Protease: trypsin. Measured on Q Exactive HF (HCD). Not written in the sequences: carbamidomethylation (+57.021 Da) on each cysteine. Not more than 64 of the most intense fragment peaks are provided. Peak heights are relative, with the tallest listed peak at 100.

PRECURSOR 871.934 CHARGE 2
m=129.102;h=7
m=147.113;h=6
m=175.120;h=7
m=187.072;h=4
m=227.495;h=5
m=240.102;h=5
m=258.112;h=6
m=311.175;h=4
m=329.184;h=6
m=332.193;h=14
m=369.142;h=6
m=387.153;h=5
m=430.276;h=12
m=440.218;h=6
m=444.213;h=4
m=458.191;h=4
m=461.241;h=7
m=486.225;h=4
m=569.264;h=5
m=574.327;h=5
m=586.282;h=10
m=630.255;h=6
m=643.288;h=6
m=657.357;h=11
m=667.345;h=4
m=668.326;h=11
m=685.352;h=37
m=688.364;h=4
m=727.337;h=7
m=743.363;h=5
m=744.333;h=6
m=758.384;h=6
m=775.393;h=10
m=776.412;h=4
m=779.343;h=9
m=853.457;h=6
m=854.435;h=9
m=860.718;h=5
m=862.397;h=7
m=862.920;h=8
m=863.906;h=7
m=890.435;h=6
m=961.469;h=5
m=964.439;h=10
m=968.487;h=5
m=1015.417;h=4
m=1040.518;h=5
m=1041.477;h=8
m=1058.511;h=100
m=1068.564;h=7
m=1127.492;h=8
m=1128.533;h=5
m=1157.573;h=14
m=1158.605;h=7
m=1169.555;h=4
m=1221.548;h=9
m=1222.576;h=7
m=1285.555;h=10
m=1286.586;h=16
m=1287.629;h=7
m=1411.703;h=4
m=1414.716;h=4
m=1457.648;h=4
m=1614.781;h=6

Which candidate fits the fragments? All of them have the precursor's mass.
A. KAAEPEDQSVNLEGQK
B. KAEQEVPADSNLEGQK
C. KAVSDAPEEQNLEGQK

Final answer: B, KAEQEVPADSNLEGQK.

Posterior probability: 0.99
Marked peaks: 1058.511 [y10] | 685.352 [b6] | 332.193 [y3] | 1157.573 [y11] | 668.326 [b6-NH3] | 657.357 [a6] | 775.393 [y7] | 586.282 [b5] | 1041.477 [y10-NH3] | 862.920 [prec-H2O++] | 129.102 [y1-H2O] | 461.241 [y4] | 369.142 [int(EQE-H2O)] | 329.184 [b3] | 758.384 [y7-NH3] | 1614.781 [y15] | 440.218 [b4-NH3] | 147.113 [y1] | 258.112 [int(EQ)] | 853.457 [b8] | 890.435 [y8] | 574.327 [y5] | 387.153 [int(EQE)] | 961.469 [y9] | 968.487 [b9] | 1040.518 [y10-H2O] | 569.264 [b5-NH3] | 667.345 [b6-H2O] | 688.364 [y6] | 187.072 [int(AD)] | 311.175 [b3-H2O] | 1411.703 [b13] | 458.191 [int(AEQE)] | 486.225 [int(EQEV)] | 1169.555 [b11] | 1414.716 [y13] | 444.213 [y4-NH3]